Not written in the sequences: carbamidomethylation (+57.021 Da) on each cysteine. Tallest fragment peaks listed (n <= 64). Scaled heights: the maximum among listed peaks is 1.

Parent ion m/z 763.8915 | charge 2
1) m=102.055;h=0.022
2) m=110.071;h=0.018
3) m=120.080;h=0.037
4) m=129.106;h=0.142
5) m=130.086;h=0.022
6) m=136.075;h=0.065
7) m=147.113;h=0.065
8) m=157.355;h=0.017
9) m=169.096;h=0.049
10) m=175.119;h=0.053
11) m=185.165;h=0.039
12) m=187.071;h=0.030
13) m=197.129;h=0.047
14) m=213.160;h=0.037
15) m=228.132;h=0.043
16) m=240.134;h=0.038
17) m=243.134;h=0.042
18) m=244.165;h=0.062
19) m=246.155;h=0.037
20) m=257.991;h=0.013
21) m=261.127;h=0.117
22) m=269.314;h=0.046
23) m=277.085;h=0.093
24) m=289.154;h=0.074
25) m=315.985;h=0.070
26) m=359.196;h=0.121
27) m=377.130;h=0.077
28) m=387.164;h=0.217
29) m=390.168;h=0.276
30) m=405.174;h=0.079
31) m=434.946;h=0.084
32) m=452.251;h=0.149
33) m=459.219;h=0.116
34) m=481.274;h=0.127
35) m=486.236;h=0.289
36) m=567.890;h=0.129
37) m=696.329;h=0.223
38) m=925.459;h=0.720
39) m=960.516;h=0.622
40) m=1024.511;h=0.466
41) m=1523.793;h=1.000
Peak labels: 147.11: y1, 452.25: y4, 925.46: y9, 261.13: b2, 390.17: b3, 130.09: y1-17, 197.13: b2-64, 102.06: immonium E, 136.08: immonium Y
Interpretation: LM[+15.9949]ELVGDSLTAAYK, probability 90%
Modified residues: oxidation on M2
Elemental formula: C67H111N15O23S
Calculated monoisotopic mass: 1525.7698 Da
Mass error: -0.9 ppm
Explained intensity: 25%
Observed mass: 1525.768 Da

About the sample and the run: The sample analysed here came from Chlamydomonas reinhardtii. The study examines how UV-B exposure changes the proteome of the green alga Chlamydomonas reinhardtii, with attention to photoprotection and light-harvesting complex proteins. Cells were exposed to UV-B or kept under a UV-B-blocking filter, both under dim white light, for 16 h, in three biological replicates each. Sample details: material: cells, membrane-enriched pellet; treatment: UV-B; time: 16 h; medium: High Salt Medium. The sample was digested using trypsin. Analysis was carried out on Q Exactive HF.